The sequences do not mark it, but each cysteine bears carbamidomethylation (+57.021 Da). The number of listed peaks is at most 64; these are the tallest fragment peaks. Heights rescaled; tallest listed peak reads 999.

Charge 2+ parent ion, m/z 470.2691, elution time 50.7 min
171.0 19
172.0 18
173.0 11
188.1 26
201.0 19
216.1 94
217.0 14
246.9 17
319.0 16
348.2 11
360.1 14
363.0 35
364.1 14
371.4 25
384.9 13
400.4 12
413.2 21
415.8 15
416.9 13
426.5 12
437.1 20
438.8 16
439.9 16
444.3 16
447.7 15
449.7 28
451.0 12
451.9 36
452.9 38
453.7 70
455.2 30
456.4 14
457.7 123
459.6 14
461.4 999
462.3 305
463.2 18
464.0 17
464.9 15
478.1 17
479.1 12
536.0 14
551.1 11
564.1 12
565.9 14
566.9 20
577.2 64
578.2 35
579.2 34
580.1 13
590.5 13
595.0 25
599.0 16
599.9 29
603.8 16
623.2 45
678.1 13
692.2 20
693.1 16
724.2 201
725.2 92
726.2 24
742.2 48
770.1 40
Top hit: NTFVFLAK (85%)
Molecular formula: C46H70N10O11 | Monoisotopic mass: 938.5226 Da | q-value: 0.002 | Measured neutral mass: 938.524 Da | Residues whose order the peaks leave open: V4-K8
Identified fragments: [(188.1, "a2"), (216.1, "b2"), (363.0, "b3"), (413.2, "y7^2"), (461.4, "precursor-H2O^2"), (577.2, "y5"), (724.2, "y6"), (725.2, "y6+i")]

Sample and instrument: Enzyme: trypsin. These are CID spectra. Fragment tolerance: 0.5 m/z.